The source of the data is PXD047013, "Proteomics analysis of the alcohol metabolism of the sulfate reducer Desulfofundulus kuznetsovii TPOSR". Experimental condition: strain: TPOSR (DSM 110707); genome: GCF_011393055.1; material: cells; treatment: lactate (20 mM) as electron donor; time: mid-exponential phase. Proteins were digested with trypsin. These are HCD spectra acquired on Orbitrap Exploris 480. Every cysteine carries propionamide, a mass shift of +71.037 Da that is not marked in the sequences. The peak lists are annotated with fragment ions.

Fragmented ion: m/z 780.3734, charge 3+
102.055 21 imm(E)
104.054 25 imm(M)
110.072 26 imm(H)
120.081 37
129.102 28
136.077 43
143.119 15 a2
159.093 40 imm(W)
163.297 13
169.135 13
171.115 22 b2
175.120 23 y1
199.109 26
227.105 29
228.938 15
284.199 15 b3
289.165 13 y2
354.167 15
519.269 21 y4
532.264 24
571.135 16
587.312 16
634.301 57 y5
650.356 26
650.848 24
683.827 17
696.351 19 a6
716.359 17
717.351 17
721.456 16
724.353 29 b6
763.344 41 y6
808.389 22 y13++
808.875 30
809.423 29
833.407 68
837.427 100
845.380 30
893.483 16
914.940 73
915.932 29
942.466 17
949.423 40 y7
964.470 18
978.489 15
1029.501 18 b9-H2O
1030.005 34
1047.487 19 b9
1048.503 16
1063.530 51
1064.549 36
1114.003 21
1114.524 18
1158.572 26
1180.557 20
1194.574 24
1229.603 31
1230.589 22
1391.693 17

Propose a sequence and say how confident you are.
LGLECHPPELTEWEDMVNR
Chance of being right: 0.90